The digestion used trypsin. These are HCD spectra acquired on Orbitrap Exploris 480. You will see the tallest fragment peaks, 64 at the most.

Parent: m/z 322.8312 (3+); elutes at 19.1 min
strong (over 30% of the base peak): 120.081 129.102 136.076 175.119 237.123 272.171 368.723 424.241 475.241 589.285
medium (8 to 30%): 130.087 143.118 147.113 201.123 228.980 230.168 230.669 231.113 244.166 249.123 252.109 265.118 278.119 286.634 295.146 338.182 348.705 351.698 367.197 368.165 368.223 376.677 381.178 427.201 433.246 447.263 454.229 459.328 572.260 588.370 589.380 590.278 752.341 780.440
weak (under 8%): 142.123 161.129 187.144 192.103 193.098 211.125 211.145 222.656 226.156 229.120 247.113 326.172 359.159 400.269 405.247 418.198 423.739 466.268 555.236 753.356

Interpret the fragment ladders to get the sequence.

The neutral mass calculated from the precursor m/z 322.8312 and charge 3+ is 965.472 Da.

Reading from the C-terminal end, the y series starts at water plus a proton (19.018):
y1 175.119: +156.101 = R
y2 338.182: +163.063 = Y
y3 475.241: +137.059 = H
y4 589.285: +114.044 = N
y5 752.341: +163.056 = Y
Remainder from the last y ion to MH+: 214.14 = a gap that may be L/I + T (this step gives no order)

Putting the steps together: <gap 214.14>YNHYR. This is not a full sequence.

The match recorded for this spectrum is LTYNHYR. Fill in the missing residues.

- LT: calculated 214.132, observed 214.14
Calculated mass 965.472 Da; observed 965.472 Da.

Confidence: confident
Explained peaks:
| m/z | ion |
|---|---|
| 136.08 | imm Y |
| 175.12 | y(1) |
| 187.14 | a(2) |
| 286.63 | y(4)-NH3^2+ |
| 295.15 | y(4)^2+ |
| 338.18 | y(2) |
| 368.17 | y(5)-NH3^2+ |
| 376.68 | y(5)^2+ |
| 418.20 | y(6)-H2O^2+ |
| 427.20 | y(6)^2+ |
| 475.24 | y(3) |
| 572.26 | y(4)-NH3 |
| 589.29 | y(4) |
| 752.34 | y(5) |